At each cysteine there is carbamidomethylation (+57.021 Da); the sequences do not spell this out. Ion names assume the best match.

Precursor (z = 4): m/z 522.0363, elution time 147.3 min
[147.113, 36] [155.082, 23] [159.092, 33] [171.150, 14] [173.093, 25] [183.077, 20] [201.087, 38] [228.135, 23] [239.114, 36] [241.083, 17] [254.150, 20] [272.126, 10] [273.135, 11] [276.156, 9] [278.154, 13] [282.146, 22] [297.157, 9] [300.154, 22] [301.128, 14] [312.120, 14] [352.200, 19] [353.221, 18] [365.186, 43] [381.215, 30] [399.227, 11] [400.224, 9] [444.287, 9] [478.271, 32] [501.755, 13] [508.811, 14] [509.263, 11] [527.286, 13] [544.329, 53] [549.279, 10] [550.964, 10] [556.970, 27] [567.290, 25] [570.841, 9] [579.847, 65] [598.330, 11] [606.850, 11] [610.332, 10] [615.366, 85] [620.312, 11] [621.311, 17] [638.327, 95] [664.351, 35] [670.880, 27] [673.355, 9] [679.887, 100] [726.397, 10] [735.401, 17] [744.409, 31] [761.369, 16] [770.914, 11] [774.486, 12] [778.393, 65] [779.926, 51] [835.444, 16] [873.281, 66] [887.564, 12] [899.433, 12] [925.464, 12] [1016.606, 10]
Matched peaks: y1 +K = 147.11, y2 +E = 276.16, y6 = 774.49, y7 +I = 887.56, y7 2+ = 444.29, y8 +E = 1016.61, y8 2+ = 508.81, y9 2+ +A = 544.33, y10 2+ +A = 579.85, y11 2+ +A = 615.37, y12 2+ +E = 679.89, y13 2+ +E = 744.41, y14 2+ +A = 779.93, b2 +EA = 201.09, b3 +V = 300.15, b4 +V = 399.23, b5 +Q = 527.29, y10-H2O 2+ = 570.84, y11-NH3 2+ = 606.85, y12-H2O 2+ = 670.88, y13-H2O 2+ = 735.40, y15-NH3 2+ = 835.44, b2-H2O = 183.08, b3-H2O = 282.15, b4-H2O = 381.22, a2 = 173.09, int VQ = 228.14, int EAA = 272.13
Peptide call: EAVVQAEEAAAEITRKLEK
Conf.: very high, 99%
Alternative assignments: nothing close
Modified residues: none | Calculated mass: 2084.1113 Da | Precursor mass error: +2.3 ppm | Bonds covered: 14 of 18 | Taxon: Mus musculus | Residues the ladder does not order: E1-A2, T14-L17

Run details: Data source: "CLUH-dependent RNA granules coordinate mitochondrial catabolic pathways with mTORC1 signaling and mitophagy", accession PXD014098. Sample: Mus musculus. Recorded for this sample: material: primary hepatocytes; genotype: liver-specific Cluh knockout. Proteins were cut into peptides with trypsin. Acquired on Q Exactive with HCD.